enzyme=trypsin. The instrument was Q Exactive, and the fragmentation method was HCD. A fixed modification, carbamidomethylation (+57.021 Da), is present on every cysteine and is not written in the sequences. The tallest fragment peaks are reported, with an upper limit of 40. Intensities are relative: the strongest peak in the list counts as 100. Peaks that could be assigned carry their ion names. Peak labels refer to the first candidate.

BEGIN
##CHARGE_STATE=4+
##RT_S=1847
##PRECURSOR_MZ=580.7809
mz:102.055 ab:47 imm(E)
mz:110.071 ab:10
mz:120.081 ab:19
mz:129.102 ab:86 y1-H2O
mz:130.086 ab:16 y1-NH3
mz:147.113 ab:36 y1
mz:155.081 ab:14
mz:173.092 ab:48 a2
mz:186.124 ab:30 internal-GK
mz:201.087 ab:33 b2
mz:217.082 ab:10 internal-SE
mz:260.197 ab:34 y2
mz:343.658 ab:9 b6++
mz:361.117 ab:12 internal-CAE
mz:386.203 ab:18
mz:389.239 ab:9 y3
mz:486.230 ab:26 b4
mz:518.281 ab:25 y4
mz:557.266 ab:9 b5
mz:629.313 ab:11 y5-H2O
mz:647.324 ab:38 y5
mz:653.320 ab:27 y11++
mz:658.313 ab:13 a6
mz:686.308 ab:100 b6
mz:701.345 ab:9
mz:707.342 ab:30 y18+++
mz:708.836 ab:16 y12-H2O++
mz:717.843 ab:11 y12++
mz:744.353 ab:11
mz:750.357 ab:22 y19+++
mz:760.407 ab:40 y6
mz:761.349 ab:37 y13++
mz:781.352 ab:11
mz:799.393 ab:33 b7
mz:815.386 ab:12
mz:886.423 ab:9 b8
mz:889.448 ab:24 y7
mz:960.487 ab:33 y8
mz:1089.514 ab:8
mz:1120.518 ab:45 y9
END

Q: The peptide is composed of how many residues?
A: Number of residues: 20.

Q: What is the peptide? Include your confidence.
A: AEERAELSEGKCAELEEELK - high

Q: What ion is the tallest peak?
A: The ion observed at m/z 686.308 is b6. It represents the first 6 residues (AEERAE), charge 1+.

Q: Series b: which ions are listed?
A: b2, b4, b5, b6, b7 and b8.